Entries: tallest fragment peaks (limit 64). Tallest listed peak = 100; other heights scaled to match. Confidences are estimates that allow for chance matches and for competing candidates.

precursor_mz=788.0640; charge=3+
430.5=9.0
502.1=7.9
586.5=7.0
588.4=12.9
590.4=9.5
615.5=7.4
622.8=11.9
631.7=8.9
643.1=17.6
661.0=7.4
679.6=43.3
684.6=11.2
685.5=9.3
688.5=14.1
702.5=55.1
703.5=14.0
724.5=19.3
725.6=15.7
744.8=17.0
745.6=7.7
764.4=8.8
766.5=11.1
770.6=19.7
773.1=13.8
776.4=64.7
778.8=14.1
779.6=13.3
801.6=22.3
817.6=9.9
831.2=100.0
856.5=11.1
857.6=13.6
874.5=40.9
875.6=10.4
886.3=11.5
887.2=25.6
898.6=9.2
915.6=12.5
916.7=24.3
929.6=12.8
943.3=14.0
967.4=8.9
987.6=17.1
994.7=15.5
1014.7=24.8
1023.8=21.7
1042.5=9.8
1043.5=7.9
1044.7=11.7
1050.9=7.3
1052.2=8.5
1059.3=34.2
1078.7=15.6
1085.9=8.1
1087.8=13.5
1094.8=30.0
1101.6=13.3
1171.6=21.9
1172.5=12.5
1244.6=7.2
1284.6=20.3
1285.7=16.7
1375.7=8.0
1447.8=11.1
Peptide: IGVEDNDWIELYNVNGTIAAR
Conf.: 0.90
Other contenders: -
Modified residues: none | Calculated monoisotopic mass: 2361.1601 Da | Mass error: +4.3 ppm | Share of listed intensity explained: 48%
Peak annotations:
430.5=9.0 <y4>
502.1=7.9 <unknown>
586.5=7.0 <b10++>
588.4=12.9 <y6>
590.4=9.5 <unknown>
615.5=7.4 <unknown>
622.8=11.9 <unknown>
631.7=8.9 <unknown>
643.1=17.6 <b11++>
661.0=7.4 <y12++>
679.6=43.3 <unknown>
684.6=11.2 <unknown>
685.5=9.3 <unknown>
688.5=14.1 <unknown>
702.5=55.1 <y7>
703.5=14.0 <y7 13C>
724.5=19.3 <b12++>
725.6=15.7 <unknown>
744.8=17.0 <unknown>
745.6=7.7 <unknown>
764.4=8.8 <unknown>
766.5=11.1 <unknown>
770.6=19.7 <unknown>
773.1=13.8 <unknown>
776.4=64.7 <unknown>
778.8=14.1 <unknown>
779.6=13.3 <unknown>
801.6=22.3 <y8>
817.6=9.9 <unknown>
831.2=100.0 <b14++>
856.5=11.1 <unknown>
857.6=13.6 <unknown>
874.5=40.9 <unknown>
875.6=10.4 <unknown>
886.3=11.5 <unknown>
887.2=25.6 <unknown>
898.6=9.2 <y9-NH3>
915.6=12.5 <y9>
916.7=24.3 <unknown>
929.6=12.8 <b8>
943.3=14.0 <unknown>
967.4=8.9 <b17++>
987.6=17.1 <unknown>
994.7=15.5 <unknown>
1014.7=24.8 <b18-H2O++>
1023.8=21.7 <b18++>
1042.5=9.8 <b9>
1043.5=7.9 <b9 13C>
1044.7=11.7 <unknown>
1050.9=7.3 <unknown>
1052.2=8.5 <unknown>
1059.3=34.2 <b19++>
1078.7=15.6 <y10>
1085.9=8.1 <unknown>
1087.8=13.5 <unknown>
1094.8=30.0 <b20++>
1101.6=13.3 <unknown>
1171.6=21.9 <b10>
1172.5=12.5 <b10 13C>
1244.6=7.2 <unknown>
1284.6=20.3 <b11>
1285.7=16.7 <b11 13C>
1375.7=8.0 <unknown>
1447.8=11.1 <b12>

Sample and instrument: Organisms in this study: Bathymodiolus thermophilus and Bathymodiolus azoricus. Recorded for this sample: material: gill tissue. The protease used was trypsin. The fragment scans are low resolution (about ±0.5 m/z).